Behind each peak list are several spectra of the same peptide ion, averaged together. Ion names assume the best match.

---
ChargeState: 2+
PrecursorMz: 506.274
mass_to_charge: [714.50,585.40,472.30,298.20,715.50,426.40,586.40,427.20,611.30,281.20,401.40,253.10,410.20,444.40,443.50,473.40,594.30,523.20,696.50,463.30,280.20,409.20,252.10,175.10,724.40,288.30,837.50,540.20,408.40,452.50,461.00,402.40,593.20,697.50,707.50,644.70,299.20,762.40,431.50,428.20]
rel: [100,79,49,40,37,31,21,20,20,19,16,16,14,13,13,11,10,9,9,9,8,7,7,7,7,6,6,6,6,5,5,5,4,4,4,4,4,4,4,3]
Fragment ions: 714.50 y6; 585.40 y5; 472.30 y4; 298.20 b2; 715.50 y6 isotope; 426.40 y7++; 586.40 y5 isotope; 611.30 b5; 401.40 y3; 410.20 b3-NH3 or b7-H2O++; 473.40 y4 isotope; 280.20 b2-H2O; 409.20 b3-H2O; 175.10 y1; 724.40 b6; 288.30 y2; 837.50 b7; 540.20 b4; 402.40 y3 isotope; 593.20 b5-H2O
Suggested sequence: C(cam)HELALLR (0.99)
Modifications: carbamidomethylation on C1; Chemical formula: C43H74N14O12S; Calculated mass: 1010.5331 Da; Explained intensity: 74%; Bonds covered: 7 of 7; Species: Escherichia coli

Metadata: In terms of species, the sample is from Escherichia coli. Acquired with CID fragmentation. Low-resolution MS/MS; allow 0.5 m/z on fragment masses.